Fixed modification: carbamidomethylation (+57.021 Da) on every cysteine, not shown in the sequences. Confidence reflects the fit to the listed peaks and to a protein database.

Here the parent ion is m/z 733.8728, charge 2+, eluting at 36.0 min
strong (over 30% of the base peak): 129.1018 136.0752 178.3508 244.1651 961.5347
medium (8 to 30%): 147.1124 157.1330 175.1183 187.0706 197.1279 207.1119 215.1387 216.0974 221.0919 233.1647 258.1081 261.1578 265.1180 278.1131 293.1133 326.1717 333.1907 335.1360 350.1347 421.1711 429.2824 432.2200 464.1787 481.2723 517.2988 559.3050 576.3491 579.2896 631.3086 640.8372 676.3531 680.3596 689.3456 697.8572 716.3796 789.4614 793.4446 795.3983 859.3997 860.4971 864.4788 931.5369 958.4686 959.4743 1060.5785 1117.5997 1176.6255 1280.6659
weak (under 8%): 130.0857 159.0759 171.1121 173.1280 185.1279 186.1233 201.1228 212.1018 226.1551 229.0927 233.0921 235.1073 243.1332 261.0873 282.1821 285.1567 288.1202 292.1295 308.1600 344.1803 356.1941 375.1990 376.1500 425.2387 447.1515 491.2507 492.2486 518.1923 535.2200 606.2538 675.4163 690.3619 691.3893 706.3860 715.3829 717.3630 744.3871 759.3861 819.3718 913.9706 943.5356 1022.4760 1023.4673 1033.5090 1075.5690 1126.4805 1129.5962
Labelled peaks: 147.11: y1 +K, 517.30: y5, 680.36: y6 +Y, 243.13: b2 +EI, 344.18: b3 +T, 129.10: y1-H2O, 130.09: y1-NH3, 201.12: y2-NH3, 326.17: b3-H2O, 215.14: a2, 136.08: Y immonium
Top hit: EITNVTEYDAIAK, probability 90%
Modified residues: none | Molecular formula: C64H103N15O24 | Theoretical neutral mass: 1465.7300 Da | Share of listed intensity explained: 20% | Cleavages seen: 5 of 12 | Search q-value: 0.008 | Neutral mass: 1465.731 Da
Apparently also in the isolation window: YETNPALYGELAK [z=2] - 293.11: b2, 793.44: y7, 864.48: y8, 961.53: y9, 1075.57: y10, 1176.63: y11

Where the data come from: The material is from Arabidopsis thaliana. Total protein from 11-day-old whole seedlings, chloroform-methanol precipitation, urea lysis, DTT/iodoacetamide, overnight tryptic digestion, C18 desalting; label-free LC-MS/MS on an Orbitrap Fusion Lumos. Experimental condition: material: whole seedlings; time: 11 days old. Protease used: trypsin. Instrument and fragmentation method: Orbitrap Fusion Lumos, HCD.